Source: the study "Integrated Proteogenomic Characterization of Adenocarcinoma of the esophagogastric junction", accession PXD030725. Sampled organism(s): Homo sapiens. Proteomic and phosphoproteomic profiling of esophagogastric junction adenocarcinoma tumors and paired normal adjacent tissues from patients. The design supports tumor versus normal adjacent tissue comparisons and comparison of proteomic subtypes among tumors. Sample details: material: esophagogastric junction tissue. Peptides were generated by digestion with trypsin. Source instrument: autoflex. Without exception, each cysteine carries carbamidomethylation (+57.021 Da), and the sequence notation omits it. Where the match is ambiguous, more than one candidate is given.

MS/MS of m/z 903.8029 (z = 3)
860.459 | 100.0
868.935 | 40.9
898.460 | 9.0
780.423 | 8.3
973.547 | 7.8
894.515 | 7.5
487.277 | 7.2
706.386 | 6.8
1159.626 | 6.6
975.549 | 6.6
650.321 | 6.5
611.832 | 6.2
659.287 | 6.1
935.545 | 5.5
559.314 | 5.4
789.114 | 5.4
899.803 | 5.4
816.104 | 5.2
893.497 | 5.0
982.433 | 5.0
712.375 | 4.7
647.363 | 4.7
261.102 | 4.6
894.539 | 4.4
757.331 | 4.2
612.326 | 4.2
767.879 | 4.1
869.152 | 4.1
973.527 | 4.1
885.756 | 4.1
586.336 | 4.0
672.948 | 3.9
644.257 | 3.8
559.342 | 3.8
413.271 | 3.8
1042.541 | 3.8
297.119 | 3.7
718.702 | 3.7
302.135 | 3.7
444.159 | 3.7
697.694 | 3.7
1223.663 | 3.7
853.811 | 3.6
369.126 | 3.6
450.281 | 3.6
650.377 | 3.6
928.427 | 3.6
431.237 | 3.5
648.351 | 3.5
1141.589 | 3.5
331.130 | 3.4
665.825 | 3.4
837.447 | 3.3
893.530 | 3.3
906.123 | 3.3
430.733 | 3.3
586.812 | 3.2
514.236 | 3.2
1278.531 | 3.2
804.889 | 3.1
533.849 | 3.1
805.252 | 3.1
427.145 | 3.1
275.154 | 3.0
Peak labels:
y_5 559.314
y_6 706.386
y_8 860.459
y_8^2+ 430.733
y_9 973.547
y_9^2+ 487.277
b_9 780.423
b_10 893.497
y_11-NH3 1141.589
y_8^2+ isotope 431.237
Call: PSGPALSGLLSLEAEENALPGFAEALR (confidence 60%) / another sequence or form (confidence 40%)
Observed mass: 2708.387 Da